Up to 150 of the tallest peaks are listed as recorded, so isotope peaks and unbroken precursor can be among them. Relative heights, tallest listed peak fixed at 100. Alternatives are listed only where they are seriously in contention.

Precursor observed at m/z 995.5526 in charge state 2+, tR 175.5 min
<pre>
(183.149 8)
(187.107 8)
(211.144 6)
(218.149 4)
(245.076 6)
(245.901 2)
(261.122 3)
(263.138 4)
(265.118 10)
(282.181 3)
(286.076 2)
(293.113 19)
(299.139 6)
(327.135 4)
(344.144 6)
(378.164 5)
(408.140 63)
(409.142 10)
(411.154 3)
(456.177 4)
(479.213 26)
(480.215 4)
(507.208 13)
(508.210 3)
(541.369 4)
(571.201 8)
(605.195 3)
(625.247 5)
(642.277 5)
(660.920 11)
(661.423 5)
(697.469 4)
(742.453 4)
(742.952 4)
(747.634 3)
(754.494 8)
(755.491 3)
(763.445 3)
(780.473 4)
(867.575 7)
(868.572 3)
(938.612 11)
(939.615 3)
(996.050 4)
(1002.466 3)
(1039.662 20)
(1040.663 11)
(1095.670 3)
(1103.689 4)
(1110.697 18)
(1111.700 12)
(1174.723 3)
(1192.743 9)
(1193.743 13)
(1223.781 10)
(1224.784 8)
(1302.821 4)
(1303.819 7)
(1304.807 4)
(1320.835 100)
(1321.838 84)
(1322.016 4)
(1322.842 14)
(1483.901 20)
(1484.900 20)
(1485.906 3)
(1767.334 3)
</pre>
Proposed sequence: YEDVYPLATALGRPLLAK
Assignment confidence: firm, 99%
Modified residues: none
Calculated monoisotopic mass: 1989.0935 Da
Precursor error: -1.4 ppm
Explained intensity: 84%
Source protein: Argininosuccinate synthase (argG, Q8KDE0)
Residues: 84-101
Species: Chlorobaculum tepidum
Measured neutral mass: 1989.091 Da
Fragment matches:
1320.84  y13
1321.84  y13 M+1
408.14  b3
479.21  a4
1484.90  y14 M+1
1039.66  y10
1483.90  y14
293.11  b2
1110.70  y11
1322.84  y13 M+2
507.21  b4
1111.70  y11 M+1
660.92  y13 2+
1040.66  y10 M+1
938.61  y9
1223.78  y12
265.12  a2
409.14  b3 M+1
183.15  internal PL-CO
1224.78  y12 M+1
754.49  y7
867.58  y8
1303.82  y13-NH3
211.14  internal PL
344.14  internal EDV
245.08  internal ED
378.16  internal DVY
661.42  y13 2+ M+1
742.95  y14 2+ M+1
218.15  y2
1302.82  y13-H2O
480.22  a4 M+1
541.37  y5
697.47  y6
742.45  y14 2+
263.14  internal VY
282.18  internal PLA
939.62  y9 M+1
755.49  y7 M+1
1485.91  y14 M+2
868.57  y8 M+1
508.21  b4 M+1
261.12  internal YP

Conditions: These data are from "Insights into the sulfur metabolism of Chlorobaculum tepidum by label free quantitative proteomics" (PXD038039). The sample was obtained from Chlorobaculum tepidum TLS. Recorded for this sample: material: whole cell lysate; time: 40 hours post incubation. The digesting enzyme was trypsin. MS2 fragmentation method: HCD.